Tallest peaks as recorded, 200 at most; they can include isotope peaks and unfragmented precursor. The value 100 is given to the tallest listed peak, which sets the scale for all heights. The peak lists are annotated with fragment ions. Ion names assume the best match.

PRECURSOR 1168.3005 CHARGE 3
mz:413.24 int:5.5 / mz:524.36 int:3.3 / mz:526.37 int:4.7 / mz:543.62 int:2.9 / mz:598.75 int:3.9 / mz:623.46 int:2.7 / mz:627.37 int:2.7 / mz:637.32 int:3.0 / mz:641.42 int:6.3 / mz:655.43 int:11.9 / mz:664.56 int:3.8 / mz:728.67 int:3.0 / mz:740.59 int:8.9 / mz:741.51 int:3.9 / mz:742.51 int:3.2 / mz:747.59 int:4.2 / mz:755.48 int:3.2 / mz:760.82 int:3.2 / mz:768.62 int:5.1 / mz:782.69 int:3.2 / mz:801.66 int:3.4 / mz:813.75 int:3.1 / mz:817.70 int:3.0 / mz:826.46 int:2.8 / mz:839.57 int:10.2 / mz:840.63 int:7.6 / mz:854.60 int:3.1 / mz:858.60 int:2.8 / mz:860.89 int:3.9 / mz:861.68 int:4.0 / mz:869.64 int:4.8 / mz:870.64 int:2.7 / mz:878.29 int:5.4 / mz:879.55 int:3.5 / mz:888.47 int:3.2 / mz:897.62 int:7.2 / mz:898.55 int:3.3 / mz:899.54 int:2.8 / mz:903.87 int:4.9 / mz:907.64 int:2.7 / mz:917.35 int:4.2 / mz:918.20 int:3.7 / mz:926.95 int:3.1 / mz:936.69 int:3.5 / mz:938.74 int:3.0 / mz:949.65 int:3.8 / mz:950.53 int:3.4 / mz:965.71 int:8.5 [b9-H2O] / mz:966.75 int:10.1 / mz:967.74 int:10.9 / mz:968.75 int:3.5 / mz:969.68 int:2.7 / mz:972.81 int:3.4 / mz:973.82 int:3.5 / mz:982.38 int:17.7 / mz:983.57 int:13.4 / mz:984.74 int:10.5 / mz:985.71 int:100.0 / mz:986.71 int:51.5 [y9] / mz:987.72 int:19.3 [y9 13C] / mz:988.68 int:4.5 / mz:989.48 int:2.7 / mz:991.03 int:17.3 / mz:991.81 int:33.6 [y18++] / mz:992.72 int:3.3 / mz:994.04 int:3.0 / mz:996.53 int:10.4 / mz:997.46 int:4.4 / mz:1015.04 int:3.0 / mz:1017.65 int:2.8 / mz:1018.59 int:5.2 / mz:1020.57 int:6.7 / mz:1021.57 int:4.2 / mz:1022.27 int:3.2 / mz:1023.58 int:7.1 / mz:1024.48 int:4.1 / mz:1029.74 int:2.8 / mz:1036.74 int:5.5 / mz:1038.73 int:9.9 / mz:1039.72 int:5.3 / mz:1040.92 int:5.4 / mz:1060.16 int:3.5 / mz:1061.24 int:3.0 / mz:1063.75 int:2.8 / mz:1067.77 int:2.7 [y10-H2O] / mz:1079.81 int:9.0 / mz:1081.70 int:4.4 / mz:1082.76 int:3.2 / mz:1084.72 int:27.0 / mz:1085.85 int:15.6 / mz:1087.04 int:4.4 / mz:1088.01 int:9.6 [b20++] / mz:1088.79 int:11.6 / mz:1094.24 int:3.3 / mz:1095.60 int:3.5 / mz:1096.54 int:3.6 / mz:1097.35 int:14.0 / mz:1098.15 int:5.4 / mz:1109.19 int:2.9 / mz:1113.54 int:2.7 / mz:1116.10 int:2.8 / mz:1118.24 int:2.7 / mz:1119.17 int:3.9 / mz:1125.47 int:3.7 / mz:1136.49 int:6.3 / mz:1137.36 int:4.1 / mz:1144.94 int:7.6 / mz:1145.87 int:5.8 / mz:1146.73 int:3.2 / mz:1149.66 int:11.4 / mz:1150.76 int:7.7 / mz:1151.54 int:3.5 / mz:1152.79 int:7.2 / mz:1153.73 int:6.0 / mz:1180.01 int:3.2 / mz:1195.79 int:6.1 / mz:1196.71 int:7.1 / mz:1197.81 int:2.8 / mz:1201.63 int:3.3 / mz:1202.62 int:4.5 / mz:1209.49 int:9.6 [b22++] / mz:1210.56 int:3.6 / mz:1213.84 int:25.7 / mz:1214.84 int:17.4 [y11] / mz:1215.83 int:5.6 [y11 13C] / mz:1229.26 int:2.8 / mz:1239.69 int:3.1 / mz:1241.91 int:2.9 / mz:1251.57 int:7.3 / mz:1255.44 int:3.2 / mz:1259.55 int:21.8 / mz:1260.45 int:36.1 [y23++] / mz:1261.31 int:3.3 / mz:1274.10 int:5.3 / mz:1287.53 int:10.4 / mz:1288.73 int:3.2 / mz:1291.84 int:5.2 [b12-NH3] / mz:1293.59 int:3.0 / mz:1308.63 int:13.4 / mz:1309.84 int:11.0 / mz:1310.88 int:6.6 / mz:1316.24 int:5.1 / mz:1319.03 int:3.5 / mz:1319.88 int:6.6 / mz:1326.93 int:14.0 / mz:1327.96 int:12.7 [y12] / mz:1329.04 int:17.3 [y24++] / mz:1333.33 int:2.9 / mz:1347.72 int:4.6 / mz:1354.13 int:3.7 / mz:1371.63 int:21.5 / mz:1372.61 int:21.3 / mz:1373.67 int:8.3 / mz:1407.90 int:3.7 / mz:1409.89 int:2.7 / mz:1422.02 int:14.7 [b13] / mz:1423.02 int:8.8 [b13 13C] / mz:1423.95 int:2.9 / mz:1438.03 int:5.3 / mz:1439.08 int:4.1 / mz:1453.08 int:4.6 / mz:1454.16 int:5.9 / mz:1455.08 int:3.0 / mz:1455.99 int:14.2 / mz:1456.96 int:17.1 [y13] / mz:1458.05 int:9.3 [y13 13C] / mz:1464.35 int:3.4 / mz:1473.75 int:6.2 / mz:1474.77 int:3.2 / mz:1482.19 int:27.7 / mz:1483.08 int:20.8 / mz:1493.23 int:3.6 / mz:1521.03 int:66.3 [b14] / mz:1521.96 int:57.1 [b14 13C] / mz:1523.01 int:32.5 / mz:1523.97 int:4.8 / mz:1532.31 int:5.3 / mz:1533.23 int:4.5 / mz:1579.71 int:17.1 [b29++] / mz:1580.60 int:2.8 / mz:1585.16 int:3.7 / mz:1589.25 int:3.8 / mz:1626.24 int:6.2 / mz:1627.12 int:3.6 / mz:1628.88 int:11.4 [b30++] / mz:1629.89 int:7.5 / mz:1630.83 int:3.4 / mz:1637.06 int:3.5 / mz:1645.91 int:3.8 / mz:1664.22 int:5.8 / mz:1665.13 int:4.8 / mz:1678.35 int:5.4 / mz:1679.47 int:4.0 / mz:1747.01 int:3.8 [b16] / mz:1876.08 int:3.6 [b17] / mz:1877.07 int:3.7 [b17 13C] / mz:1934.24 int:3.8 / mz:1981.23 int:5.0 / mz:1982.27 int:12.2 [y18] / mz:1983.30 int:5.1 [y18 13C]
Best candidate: LVLNVGYSHPVEIVPEEGIEIEVPSQ[Deamidated]TKVVVK picked at isotope +1 - 55%; or LVLN[Deamidated]VGYSHPVEIVPEEGIEIEVPSQTKVVVK picked at isotope +1 - 30%
Protein match: Large ribosomal subunit protein uL6 (rplF, P46898); Residues: 104-135; Taxon: Bacillus subtilis

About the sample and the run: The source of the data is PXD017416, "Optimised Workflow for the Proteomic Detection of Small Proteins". The biological source of the sample is Bacillus subtilis subsp. subtilis str. 168. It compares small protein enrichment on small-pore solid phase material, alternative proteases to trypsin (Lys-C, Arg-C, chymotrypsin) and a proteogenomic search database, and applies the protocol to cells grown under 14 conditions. Experimental condition: strain: 168 trp+; material: cells (intracellular proteins); extract: Arg-C digest; method: LTQ Orbitrap Elite, CID. Proteolysis: trypsin. Peptides were fragmented with CID. Fragments were measured at unit resolution, so match them within 0.5 m/z.